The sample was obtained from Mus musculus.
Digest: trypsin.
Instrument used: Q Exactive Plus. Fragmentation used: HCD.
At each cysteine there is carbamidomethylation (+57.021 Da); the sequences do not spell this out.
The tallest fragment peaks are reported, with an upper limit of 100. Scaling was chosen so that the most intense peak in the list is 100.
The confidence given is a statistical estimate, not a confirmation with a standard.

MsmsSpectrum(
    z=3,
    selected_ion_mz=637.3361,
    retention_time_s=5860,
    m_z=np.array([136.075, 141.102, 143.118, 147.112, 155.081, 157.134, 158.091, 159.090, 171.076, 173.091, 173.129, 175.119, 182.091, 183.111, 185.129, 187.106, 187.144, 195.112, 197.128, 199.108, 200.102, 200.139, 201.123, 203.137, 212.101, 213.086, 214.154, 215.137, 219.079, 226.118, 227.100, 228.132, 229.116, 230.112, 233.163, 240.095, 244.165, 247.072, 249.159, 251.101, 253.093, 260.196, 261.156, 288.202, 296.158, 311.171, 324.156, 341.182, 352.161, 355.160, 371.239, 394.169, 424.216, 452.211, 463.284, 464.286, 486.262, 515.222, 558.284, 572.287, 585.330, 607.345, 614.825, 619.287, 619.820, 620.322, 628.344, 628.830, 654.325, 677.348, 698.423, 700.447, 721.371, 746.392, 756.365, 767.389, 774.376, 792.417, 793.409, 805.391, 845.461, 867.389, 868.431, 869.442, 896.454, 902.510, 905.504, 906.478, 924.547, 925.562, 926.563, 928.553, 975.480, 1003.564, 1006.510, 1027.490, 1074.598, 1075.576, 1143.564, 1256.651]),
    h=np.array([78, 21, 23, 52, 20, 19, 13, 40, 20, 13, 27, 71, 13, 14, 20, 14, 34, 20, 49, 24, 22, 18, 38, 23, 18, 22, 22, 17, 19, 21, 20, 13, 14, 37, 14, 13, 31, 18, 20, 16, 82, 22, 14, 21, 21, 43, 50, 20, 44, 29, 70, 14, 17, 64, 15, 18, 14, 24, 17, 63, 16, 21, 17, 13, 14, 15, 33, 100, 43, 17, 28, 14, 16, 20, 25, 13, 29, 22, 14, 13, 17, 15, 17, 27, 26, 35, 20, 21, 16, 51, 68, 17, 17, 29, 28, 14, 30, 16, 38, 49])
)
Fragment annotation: imm(Y) 136.075 | y(2)-18 185.129 | y(2) 203.137 | b(2) 253.093 | int(PPE) 324.156 | b(3) 352.161 | int(PEQ) 355.160 | int(PPEQ) 452.211 | b(4) 515.222 | b(9)^2 572.287 | b(10)-18^2 619.820 | b(10)-17^2 620.322 | b(10)^2 628.830 | b(11)^2 677.348 | b(6) 756.365 | b(7) 869.442 | b(8) 1006.510 | b(9) 1143.564 | b(10) 1256.651
Peptide: DHVYLQLHHLPPEQLA 0.99
Modified residues: none | Chemical formula: C88H132N24O24 | Calculated monoisotopic mass: 1908.9846 Da | Explained intensity: 29% | Protein's organism: Mus musculus | Peptide ends: one end was not made by the enzyme